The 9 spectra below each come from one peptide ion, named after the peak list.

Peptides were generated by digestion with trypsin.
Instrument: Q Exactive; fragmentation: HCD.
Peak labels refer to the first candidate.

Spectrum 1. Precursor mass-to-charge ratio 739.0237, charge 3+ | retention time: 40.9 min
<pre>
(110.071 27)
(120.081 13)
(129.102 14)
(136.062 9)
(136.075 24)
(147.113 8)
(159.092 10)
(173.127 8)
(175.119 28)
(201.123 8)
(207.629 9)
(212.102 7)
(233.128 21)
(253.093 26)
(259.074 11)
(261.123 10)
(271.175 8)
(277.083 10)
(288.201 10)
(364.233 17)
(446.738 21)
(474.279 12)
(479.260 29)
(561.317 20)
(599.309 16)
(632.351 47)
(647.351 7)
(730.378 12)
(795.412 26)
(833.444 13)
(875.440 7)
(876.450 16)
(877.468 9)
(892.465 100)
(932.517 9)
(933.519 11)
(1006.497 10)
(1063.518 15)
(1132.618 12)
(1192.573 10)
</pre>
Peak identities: 175.119 [y1] | 288.201 [y2] | 474.279 [y3] | 561.317 [y4] | 632.351 [y5] | 795.412 [y6] | 892.465 [y7] | 446.738 [y7^2] | 1006.497 [y8] | 1063.518 [y9] | 1192.573 [y10] | 364.233 [b3] | 479.260 [b4] | 647.351 [b6] | 876.450 [b8] | 271.175 [y2-NH3] | 875.440 [y7-NH3] | 730.378 [b7-H2O] | 212.102 [internal NP] | 233.128 [internal PY-CO] | 253.093 [internal HD] | 259.074 [internal M(+15.99)E-H2O] | 261.123 [internal PY] | 277.083 [internal M(+15.99)E] | 110.071 [imm. H] | 136.075 [imm. Y] | 159.092 [imm. W]
What it could be: {"LLHDPATQM(+15.99)EGNPYASWIR": 0.99}
Modifications: oxidation on M9 | Formula: C98H147N27O30S

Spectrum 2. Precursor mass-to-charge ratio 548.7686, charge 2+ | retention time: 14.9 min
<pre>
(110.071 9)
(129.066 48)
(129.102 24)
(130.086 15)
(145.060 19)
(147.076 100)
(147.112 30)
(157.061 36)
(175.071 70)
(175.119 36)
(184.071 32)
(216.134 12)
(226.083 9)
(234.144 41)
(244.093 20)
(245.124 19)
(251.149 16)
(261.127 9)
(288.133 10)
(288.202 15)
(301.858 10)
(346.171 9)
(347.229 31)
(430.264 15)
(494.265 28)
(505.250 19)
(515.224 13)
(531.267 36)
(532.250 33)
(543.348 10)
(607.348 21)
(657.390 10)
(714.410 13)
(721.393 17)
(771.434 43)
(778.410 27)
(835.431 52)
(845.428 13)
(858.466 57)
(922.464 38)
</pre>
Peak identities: 147.112 [y1] | 234.144 [y2] | 347.229 [y3] | 494.265 [y4] | 607.348 [y5] | 721.393 [y6] | 778.410 [y7] | 835.431 [y8] | 922.464 [y9] | 505.250 [y10^2] | 175.071 [b2] | 129.102 [y1-H2O] | 130.086 [y1-NH3] | 216.134 [y2-H2O] | 430.264 [y4-CH4SO] | 543.348 [y5-CH4SO] | 657.390 [y6-CH4SO] | 714.410 [y7-CH4SO] | 771.434 [y8-CH4SO] | 858.466 [y9-CH4SO] | 157.061 [b2-H2O] | 244.093 [b3-H2O] | 147.076 [a2] | 145.060 [internal SG] | 261.127 [internal LM(+15.99)]
What it could be: {"SSSGGNLM(+15.99)LSK": 0.99}
Modifications: oxidation on M8 | Formula: C43H77N13O18S

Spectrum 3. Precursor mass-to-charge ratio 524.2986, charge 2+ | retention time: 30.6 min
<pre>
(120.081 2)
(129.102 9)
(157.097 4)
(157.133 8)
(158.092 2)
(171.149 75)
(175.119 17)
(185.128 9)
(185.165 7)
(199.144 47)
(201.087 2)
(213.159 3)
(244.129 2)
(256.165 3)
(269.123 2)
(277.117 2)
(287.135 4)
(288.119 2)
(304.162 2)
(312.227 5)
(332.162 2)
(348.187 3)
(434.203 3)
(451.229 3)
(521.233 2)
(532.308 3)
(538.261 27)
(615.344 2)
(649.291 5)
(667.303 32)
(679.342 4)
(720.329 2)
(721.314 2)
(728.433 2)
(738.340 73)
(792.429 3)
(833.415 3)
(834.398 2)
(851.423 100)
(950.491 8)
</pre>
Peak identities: 348.187 [y3] | 532.308 [y5] | 679.342 [y6] | 792.429 [y7] | 157.097 [b2] | 256.165 [b3] | 244.129 [y2-NH3] | 615.344 [y6-CH4SO] | 728.433 [y7-CH4SO] | 129.102 [a2]
What it could be: {"GVVLM(+15.99)ALSNK": 0.90}
Modifications: oxidation on M5 | Formula: C45H82N12O14S

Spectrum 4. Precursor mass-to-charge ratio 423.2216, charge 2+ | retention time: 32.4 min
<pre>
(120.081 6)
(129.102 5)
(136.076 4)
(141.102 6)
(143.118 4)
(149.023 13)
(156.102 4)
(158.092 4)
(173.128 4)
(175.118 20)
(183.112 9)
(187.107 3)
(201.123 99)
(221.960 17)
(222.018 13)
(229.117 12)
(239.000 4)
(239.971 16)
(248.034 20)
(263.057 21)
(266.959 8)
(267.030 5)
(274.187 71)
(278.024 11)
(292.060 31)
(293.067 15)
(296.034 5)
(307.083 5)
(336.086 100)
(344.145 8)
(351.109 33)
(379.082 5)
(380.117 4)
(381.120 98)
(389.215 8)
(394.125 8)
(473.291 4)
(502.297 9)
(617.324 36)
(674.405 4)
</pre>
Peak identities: 175.118 [y1] | 274.187 [y2] | 389.215 [y3] | 502.297 [y4] | 617.324 [y5] | 229.117 [b2] | 344.145 [b3] | 158.092 [y1-NH3] | 201.123 [a2]
What it could be: {"DLDIDVR": 0.95}
Modifications: none | Formula: C35H60N10O14

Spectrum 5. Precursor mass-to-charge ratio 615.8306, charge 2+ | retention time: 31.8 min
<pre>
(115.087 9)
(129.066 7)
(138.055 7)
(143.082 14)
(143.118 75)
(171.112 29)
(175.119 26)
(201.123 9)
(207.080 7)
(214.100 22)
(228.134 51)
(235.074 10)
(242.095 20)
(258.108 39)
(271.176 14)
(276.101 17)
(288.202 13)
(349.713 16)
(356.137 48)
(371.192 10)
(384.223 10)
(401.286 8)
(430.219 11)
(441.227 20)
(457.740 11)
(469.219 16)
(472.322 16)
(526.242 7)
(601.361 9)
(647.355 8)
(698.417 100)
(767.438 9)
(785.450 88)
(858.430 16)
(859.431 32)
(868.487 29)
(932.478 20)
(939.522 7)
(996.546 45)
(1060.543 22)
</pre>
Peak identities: 175.119 [y1] | 288.202 [y2] | 401.286 [y3] | 472.322 [y4] | 601.361 [y5] | 698.417 [y6] | 349.713 [y6^2] | 785.450 [y7] | 932.478 [y8] | 1060.543 [y10] | 171.112 [b2] | 228.134 [b3] | 271.176 [y2-NH3] | 767.438 [y7-H2O] | 384.223 [y7-H2O^2] | 868.487 [y8-CH4SO] | 457.740 [y8-H2O^2] | 939.522 [y9-CH4SO] | 996.546 [y10-CH4SO] | 143.118 [a2] | 129.066 [internal GA] | 207.080 [internal M(+15.99)S-CO] | 235.074 [internal M(+15.99)S] | 276.101 [internal GAM(+15.99)]
What it could be: {"AVGAM(+15.99)SPEAILR": 0.99}
Modifications: oxidation on M5 | Formula: C52H91N15O17S

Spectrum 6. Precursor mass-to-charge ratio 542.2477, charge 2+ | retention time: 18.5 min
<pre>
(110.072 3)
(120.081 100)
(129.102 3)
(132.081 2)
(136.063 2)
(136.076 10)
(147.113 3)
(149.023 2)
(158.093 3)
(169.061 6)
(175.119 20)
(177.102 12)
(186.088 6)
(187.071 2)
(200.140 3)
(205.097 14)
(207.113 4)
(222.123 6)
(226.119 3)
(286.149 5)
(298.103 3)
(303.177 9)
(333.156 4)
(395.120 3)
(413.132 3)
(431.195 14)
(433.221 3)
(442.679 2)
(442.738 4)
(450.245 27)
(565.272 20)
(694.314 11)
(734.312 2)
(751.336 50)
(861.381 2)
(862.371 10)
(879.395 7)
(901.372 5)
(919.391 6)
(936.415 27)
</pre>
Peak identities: 175.119 [y1] | 303.177 [y2] | 450.245 [y3] | 565.272 [y4] | 694.314 [y5] | 751.336 [y6] | 879.395 [y7] | 936.415 [y8] | 205.097 [b2] | 333.156 [b3] | 158.093 [y1-NH3] | 286.149 [y2-NH3] | 433.221 [y3-NH3] | 734.312 [y6-NH3] | 861.381 [y7-H2O] | 862.371 [y7-NH3] | 431.195 [y7-H2O^2] | 919.391 [y8-NH3] | 177.102 [a2] | 169.061 [internal GE-H2O] | 186.088 [internal GQ] | 187.071 [internal GE] | 120.081 [imm. F]
What it could be: {"FGQGEDFQR": 0.99}
Modifications: none | Formula: C47H66N14O16

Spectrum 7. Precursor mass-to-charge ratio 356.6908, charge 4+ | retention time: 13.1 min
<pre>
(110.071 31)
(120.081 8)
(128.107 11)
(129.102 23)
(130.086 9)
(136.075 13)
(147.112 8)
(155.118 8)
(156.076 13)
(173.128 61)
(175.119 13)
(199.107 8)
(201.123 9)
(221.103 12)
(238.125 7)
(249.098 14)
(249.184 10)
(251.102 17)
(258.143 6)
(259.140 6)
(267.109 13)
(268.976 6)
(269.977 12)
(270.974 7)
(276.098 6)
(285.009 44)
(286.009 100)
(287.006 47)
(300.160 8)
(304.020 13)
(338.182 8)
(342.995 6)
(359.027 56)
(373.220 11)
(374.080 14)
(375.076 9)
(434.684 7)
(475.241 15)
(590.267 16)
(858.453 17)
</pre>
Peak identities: 147.112 [y1] | 858.453 [y7] | 201.123 [b2] | 129.102 [y1-H2O] | 130.086 [y1-NH3] | 258.143 [y2-H2O] | 173.128 [a2] | 110.071 [imm. H]
What it could be: {"VTVEHPDKLEEK": 0.90}
Modifications: none | Formula: C62H102N16O22

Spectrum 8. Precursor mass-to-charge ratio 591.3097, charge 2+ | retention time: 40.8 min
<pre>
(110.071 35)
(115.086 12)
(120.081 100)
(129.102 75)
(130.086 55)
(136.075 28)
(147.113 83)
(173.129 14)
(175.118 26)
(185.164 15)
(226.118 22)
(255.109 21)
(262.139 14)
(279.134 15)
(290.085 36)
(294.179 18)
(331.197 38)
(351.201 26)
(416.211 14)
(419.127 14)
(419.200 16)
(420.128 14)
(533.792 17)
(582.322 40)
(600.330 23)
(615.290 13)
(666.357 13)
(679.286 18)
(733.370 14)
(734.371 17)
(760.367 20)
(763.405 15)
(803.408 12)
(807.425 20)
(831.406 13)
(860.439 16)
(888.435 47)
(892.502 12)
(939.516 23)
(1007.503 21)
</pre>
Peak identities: 147.113 [y1] | 294.179 [y2] | 351.201 [y3] | 666.357 [y6] | 763.405 [y7] | 533.792 [y9^2] | 419.200 [b3] | 760.367 [b6] | 831.406 [b7] | 416.211 [b7^2] | 888.435 [b8] | 129.102 [y1-H2O] | 130.086 [y1-NH3] | 255.109 [b2-NH3] | 860.439 [a8] | 120.081 [imm. F]
What it could be: {"DRFPPFAGFK": 0.99}
Modifications: none | Formula: C58H80N14O13

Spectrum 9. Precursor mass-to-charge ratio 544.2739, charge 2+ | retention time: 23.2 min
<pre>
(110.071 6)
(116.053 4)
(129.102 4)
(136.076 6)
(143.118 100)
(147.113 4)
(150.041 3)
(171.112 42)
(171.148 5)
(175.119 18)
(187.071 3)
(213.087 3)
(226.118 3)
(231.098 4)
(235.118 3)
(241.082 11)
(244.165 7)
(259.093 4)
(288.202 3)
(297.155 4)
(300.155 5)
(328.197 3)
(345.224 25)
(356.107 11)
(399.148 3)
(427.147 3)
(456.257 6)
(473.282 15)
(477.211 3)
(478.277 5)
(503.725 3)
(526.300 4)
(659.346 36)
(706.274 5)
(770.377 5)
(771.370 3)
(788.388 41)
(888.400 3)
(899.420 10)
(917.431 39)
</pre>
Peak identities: 175.119 [y1] | 288.202 [y2] | 345.224 [y3] | 473.282 [y4] | 659.346 [y6] | 788.388 [y7] | 917.431 [y8] | 171.112 [b2] | 300.155 [b3] | 328.197 [y3-NH3] | 456.257 [y4-NH3] | 770.377 [y7-H2O] | 899.420 [y8-H2O] | 143.118 [a2] | 187.071 [internal DA] | 231.098 [internal EE-CO] | 241.082 [internal EE-H2O] | 259.093 [internal EE]
What it could be: {"GLEEDAQGLR": 0.99}
Modifications: none | Formula: C44H74N14O18